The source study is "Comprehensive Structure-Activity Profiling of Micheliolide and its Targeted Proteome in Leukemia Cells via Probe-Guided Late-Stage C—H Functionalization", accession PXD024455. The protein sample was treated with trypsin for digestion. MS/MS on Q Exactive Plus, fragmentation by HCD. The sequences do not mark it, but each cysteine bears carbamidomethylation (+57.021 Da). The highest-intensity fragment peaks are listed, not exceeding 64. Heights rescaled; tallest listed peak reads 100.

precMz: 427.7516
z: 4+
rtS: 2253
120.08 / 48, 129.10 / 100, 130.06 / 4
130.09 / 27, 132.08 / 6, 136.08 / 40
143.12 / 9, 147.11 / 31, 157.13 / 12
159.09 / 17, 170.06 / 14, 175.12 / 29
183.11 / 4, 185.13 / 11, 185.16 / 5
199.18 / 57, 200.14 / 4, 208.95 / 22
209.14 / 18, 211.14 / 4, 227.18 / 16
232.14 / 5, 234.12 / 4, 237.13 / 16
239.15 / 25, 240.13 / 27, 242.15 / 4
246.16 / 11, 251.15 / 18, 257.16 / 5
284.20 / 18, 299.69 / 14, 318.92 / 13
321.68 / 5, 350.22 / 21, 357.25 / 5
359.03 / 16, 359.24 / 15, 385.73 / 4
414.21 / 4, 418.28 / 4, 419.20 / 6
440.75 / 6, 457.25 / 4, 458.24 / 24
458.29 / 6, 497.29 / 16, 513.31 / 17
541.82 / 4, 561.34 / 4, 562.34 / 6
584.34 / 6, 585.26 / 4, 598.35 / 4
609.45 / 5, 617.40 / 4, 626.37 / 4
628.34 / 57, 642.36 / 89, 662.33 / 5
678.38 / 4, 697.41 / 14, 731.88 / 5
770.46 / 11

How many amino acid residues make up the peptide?
The peptide is 15 residues long.

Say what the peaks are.
175.12 y1, 246.16 y2, 359.24 y3, 642.36 y6, 321.68 y6++, 770.46 y7, 385.73 y7++, 541.82 y10++, 350.22 b3, 626.37 b5, 697.41 b6, 440.75 y8-H2O++, 497.29 y9-H2O++, 185.16 a2, 414.21 internal LHY, 136.08 imm(Y)

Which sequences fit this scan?
VLHYLAIQKPADLAR
Conf.: 0.99

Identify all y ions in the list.
y1, y2, y3, y6, y7 and y10.

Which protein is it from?
Rab3 GTPase-activating protein catalytic subunit (RAB3GAP1, Q15042), residues 764 to 778.

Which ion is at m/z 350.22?
The ion observed at m/z 350.22 is b3. It represents the first 3 residues (VLH), charge 1+.

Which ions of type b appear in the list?
b3, b5 and b6.